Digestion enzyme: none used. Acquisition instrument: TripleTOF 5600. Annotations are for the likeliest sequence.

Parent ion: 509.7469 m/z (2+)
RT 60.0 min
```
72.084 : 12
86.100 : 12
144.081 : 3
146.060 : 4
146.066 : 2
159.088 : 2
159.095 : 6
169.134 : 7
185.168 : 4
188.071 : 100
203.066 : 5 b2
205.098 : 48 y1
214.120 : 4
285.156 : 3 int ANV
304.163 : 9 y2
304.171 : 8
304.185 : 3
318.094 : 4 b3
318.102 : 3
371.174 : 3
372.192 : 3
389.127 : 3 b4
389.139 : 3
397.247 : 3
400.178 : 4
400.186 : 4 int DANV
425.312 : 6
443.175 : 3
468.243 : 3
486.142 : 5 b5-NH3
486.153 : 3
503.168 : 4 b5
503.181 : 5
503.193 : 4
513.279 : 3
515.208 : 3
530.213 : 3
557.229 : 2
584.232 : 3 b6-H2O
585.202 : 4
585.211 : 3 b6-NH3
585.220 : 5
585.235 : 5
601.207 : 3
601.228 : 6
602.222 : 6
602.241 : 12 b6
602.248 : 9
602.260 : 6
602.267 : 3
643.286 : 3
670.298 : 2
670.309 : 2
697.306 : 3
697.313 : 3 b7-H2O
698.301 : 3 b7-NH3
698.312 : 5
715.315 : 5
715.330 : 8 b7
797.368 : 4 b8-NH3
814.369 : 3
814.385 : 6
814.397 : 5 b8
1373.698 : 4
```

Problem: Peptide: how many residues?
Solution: It contains 9 residues.

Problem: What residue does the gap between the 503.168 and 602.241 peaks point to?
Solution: The difference is 99.073, which corresponds to valine (V), residue mass 99.068.

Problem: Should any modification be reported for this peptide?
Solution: The answer is no.

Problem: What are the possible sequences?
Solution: SDDANVLVW
Match probability: 0.99
Close rivals: none

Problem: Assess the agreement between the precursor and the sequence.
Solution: That is an error of +2.5 ppm, since the calculated m/z is 509.7456.